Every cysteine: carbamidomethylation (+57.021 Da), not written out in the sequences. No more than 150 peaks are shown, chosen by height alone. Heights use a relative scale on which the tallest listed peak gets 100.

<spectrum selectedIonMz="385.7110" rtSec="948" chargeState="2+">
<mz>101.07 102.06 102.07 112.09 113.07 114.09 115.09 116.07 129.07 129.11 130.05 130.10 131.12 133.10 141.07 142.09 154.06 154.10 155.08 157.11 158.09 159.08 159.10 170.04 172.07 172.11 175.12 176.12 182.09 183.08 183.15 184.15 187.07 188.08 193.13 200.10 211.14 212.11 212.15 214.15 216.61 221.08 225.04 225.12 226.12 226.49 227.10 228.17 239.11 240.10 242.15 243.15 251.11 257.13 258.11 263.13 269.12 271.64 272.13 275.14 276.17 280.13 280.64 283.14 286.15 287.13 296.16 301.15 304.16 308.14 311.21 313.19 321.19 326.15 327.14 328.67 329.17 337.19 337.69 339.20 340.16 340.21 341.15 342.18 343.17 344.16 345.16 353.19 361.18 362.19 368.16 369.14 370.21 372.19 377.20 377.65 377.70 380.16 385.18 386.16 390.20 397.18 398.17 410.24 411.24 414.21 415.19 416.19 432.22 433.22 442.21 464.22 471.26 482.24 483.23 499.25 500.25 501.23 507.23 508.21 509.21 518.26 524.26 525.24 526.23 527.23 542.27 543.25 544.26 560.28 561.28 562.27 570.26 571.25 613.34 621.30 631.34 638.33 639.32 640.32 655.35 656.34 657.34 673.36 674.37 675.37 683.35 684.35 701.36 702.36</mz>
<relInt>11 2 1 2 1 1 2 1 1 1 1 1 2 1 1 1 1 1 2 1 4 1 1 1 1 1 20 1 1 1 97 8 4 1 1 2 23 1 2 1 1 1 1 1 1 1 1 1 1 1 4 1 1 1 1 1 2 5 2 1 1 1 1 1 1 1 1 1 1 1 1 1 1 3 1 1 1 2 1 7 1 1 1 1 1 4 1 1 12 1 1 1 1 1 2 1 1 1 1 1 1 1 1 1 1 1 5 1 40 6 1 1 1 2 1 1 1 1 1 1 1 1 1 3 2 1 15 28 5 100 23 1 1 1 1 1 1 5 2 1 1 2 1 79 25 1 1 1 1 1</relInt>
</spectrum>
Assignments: 175.12 y1; 304.16 y2; 361.18 y3; 432.22 y4; 216.61 y4^2; 560.28 y5; 280.64 y5^2; 673.36 y6; 337.19 y6^2; 211.14 b2; 339.20 b3; 410.24 b4; 157.11 y1-H2O; 158.09 y1-NH3; 286.15 y2-H2O; 287.13 y2-NH3; 343.17 y3-H2O; 344.16 y3-NH3; 414.21 y4-H2O; 415.19 y4-NH3; 542.27 y5-H2O; 543.25 y5-NH3; 271.64 y5-H2O^2; 655.35 y6-H2O; 656.34 y6-NH3; 328.67 y6-NH3^2; 193.13 b2-H2O; 321.19 b3-H2O; 183.15 a2; 311.21 a3; 377.20 prec-NH3^2; 129.07 internal AG; 159.08 internal GE-CO; 172.11 internal QA-CO; 187.07 internal GE; 200.10 internal QA; 214.15 internal LQ-CO; 240.10 internal AGE-H2O; 242.15 internal LQ; 257.13 internal QAG; 258.11 internal AGE; 313.19 internal LQA; 370.21 internal LQAG; 386.16 internal QAGE; 101.07 imm. Q; 102.06 imm. E; 112.09 imm. R-NH3; 129.11 imm. R; 102.07 imm. Q isotope; 159.10 y1-NH3 isotope; 176.12 y1 isotope; 184.15 a2 isotope; 188.08 internal GE isotope; 212.15 b2 isotope; 243.15 internal LQ isotope; 329.17 y6-NH3^2 isotope; 337.69 y6^2 isotope; 340.21 b3 isotope; 345.16 y3-NH3 isotope; 362.19 y3 isotope; 377.70 prec-NH3^2 isotope; 411.24 b4 isotope; 416.19 y4-NH3 isotope; 433.22 y4 isotope; 544.26 y5-NH3 isotope; 561.28 y5 isotope; 657.34 y6-NH3 isotope; 674.37 y6 isotope; 675.37 y6 2nd isotope
Top hit: PLQAGER (0.99)
PTMs: none
Error: -1.0 ppm
Explained intensity: 91%
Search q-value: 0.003
Protein match: DNA polymerase alpha-binding protein (CTF4, Q01454)
Taxon: Saccharomyces cerevisiae

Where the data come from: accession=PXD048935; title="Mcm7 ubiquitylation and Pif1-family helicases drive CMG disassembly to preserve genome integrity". The sample under study is from Saccharomyces cerevisiae. The study asks which proteins partner with the F-box protein Dia2 of the SCF-Dia2 ubiquitin ligase in budding yeast, and which partners depend on the Dia2 TPR domain. Protein A-tagged Dia2 or Dia2∆TPR was immunoprecipitated from S-phase cell extracts. Controls were TAP tag alone and TAP-tagged Sld5 of the CMG helicase. Recorded for this sample: strain: W303 background; material: cell extract immunoprecipitate; time: mid S-phase; extract: IgG immunoprecipitation, gel lane cut into 40 slices. Proteolysis: trypsin. The measurements were made on Orbitrap Exploris 480.